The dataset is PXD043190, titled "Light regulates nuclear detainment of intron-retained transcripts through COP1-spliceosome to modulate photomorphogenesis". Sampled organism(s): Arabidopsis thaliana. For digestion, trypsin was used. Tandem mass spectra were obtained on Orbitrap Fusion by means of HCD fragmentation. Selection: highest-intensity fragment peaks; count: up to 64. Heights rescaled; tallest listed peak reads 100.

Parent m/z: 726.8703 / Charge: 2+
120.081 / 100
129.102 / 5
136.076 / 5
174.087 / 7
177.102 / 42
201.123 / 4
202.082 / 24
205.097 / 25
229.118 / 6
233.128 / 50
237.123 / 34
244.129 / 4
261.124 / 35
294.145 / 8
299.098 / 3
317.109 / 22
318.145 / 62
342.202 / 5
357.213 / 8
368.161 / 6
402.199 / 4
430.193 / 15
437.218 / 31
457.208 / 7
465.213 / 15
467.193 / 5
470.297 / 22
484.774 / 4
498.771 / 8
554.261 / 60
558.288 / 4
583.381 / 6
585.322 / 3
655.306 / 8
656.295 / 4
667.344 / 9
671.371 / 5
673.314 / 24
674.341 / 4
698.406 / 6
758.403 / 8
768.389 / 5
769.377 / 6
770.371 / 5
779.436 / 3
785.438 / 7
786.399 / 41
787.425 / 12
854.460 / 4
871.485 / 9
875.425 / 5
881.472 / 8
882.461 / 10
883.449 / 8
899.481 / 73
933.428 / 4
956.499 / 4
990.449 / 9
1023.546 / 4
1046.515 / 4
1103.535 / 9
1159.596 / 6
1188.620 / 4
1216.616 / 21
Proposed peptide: NSDLKDILPYGFA
Match probability: 99%
Not ruled out: none
PTMs: none; Elemental formula: C67H101N15O21; Precursor error: -2.5 ppm; Matched intensity: 85%; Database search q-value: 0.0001; Neutral mass: 1451.726 Da; Order not fixed by the main ion series: N1-S2, F12-A13
Peak annotations:
- 120.081: immonium F
- 899.481: b8
- 318.145: internal PYG
- 554.261: y5
- 233.128: internal PY-CO
- 177.102: internal GF-CO
- 786.399: b7
- 261.124: internal PY
- 237.123: y2
- 205.097: internal GF
- 673.314: b6
- 202.082: b2
- 317.109: b3
- 470.297: internal LKDI
- 1216.616: b11
- 465.213: internal PYGF
- 430.193: b4
- 882.461: b8-NH3
- 667.344: y6
- 871.485: a8
- 357.213: internal DLK
- 655.306: b6-H2O
- 498.771: b9++
- 294.145: y3
- 758.403: a7
- 881.472: b8-H2O
- 457.208: y4
- 174.087: a2
- 1159.596: b10
- 769.377: b7-NH3
- 229.118: internal DL
- 368.161: internal YGF
- 768.389: b7-H2O
- 342.202: internal DIL
- 136.076: immonium Y
- 1188.620: a11
- 558.288: b5
- 402.199: a4
- 656.295: b6-NH3
- 201.123: internal DL-CO
- 244.129: internal KD
- 1023.546: y9
- 299.098: b3-H2O